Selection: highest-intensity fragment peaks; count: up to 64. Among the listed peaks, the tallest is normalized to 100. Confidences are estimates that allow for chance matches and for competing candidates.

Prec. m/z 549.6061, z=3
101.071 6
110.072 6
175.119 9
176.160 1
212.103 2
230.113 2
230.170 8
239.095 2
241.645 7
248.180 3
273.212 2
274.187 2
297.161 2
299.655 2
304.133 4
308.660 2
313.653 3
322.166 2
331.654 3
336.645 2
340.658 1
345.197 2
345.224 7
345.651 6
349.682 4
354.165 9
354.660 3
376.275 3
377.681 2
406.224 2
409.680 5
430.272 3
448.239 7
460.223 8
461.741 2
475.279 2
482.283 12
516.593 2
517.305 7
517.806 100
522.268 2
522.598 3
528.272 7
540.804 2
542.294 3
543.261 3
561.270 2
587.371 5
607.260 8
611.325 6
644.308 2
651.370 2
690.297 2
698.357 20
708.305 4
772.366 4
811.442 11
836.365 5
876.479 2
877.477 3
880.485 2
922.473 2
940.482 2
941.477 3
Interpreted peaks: y6 at 698.357, y4 at 482.283, y7 at 811.442, y1 at 175.119, b2 at 460.223, intact tag at 230.170, b3 at 607.260, p-CH4SO+++ at 528.272, y4++ at 241.645, y3 at 345.224, y5 at 611.325, imm Q at 101.071, imm H at 110.072, b5 at 836.365, b4 at 708.305, b5-CH4SO at 772.366, y6++ at 349.682, b3-CH4SO at 543.261, b4-CH4SO at 644.308, y2 at 274.187, b4-H2O at 690.297, y5-H2O++ at 297.161, y8-NH3++ at 461.741, y8-NH3 at 922.473, y7++ at 406.224, b1 at 345.197
Best candidate: [+229.1629]-DDM[+15.9949]TQLSEHAVR
Assignment confidence: 0.99
Alternatives: none
Mods: a TMT 6/10/11-plex tag on the N-terminus and oxidation on M3; Molecular formula: C64[13C]4H112N19[15N]O25S; Calculated monoisotopic mass: 1645.7933 Da; Mass error: +1.9 ppm; Bonds covered: 11 of 11; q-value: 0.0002; Protein match: Chemotaxis protein (DQK91_12130, A0A6P1ZGZ8); Location: 279-290; Taxon: Oceanidesulfovibrio marinus; Stretches of unproven order: none

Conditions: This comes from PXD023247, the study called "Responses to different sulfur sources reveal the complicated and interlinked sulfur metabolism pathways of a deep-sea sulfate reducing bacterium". Source species: Oceanidesulfovibrio marinus. Conditions of this sample: run type: fraction series; strain: CS1; material: cells. Proteolysis: trypsin. Run on Q Exactive Plus, fragmented with HCD.